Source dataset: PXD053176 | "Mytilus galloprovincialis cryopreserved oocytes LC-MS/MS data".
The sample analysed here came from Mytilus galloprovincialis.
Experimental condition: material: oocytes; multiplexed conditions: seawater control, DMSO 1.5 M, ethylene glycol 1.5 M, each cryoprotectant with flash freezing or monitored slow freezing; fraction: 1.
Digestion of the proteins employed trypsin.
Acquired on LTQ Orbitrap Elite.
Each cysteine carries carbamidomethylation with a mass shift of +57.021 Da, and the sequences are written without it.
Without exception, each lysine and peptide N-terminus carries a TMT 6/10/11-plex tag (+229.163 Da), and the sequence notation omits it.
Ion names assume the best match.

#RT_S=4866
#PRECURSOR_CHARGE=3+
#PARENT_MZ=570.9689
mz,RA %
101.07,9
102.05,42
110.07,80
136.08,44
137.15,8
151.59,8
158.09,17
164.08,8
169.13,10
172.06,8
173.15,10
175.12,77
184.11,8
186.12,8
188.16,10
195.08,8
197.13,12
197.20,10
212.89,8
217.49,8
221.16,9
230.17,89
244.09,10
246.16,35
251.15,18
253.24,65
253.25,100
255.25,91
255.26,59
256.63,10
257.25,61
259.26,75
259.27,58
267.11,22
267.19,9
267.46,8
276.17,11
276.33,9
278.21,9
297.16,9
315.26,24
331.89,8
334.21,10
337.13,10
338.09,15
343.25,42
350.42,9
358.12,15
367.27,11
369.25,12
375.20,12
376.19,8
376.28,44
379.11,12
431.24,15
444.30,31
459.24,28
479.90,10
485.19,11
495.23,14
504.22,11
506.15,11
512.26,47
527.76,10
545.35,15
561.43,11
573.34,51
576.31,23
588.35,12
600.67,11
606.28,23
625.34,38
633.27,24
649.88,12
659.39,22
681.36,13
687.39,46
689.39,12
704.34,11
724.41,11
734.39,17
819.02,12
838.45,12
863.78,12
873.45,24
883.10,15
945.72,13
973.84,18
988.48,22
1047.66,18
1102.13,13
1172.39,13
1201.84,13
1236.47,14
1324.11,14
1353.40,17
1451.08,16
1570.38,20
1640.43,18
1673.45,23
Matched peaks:
* 175.12 = y1 +R
* 246.16 = y2 +A
* 375.20 = y3 +E
* 512.26 = y4 +H
* 256.63 = y4++
* 625.34 = y5 +L
* 724.41 = y6 +V
* 838.45 = y7 +N
* 343.25 = b1 +L
* 444.30 = b2 +T
* 573.34 = b3 +E
* 687.39 = b4 +N
* 873.45 = b6 +EG
* 158.09 = y1-NH3
* 495.23 = y4-NH3
* 315.26 = a1
* 545.35 = a3
* 659.39 = a4
* 102.05 = imm(E)
* 110.07 = imm(H)
* 230.17 = tag ion
Proposed peptides:
1. LTENEGNVLHEAR [0.99]
PTMs: only the fixed ones; Bond coverage: 11 of 12; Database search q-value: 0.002; Source protein: VWFD domain-containing protein (MGAL_10B075027, A0A8B6DL53); Protein positions: 408-420; Species: Mytilus galloprovincialis; Neutral mass: 1709.885 Da; Peptide ends: one end was not made by the enzyme